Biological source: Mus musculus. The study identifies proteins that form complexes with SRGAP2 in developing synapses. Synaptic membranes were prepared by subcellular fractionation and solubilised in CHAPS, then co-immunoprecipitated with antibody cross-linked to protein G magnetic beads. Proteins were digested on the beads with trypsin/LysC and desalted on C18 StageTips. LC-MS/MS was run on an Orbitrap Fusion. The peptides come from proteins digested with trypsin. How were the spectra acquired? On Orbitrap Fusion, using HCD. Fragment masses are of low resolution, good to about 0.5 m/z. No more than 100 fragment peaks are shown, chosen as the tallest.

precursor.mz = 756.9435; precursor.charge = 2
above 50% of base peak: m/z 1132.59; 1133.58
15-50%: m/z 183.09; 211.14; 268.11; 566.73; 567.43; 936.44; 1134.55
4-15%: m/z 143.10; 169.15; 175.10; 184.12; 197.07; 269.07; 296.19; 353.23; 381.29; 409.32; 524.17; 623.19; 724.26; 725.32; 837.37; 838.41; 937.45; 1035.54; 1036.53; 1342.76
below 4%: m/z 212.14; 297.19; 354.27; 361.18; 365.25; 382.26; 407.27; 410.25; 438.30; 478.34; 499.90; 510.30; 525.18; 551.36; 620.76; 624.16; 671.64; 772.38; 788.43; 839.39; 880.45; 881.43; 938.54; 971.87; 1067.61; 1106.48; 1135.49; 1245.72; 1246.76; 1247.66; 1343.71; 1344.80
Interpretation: GLPRRLAATVATMR [90%]
Modified residues: none | Elemental formula: C64H117N23O17S | Theoretical neutral mass: 1511.8719 Da | Explained intensity: 19% | Bonds covered: 5 of 13 | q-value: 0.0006 | Protein: Conserved oligomeric Golgi complex subunit 7 (Cog7, Q3UM29) | Residues: 753-766 | Organism: Mus musculus | Measured neutral mass: 1511.872 Da | Order not fixed by the main ion series: G1-L2, R4-T9, A11-M13
Fragment assignments: {"a2": 143.10, "y1": 175.10, "b3": 268.11, "y11 2+": 623.19, "b9": 936.44, "b9 iso1": 937.45, "b10": 1035.54, "y11": 1245.72, "y11 iso1": 1246.76, "y12": 1342.76, "y12 iso1": 1343.71}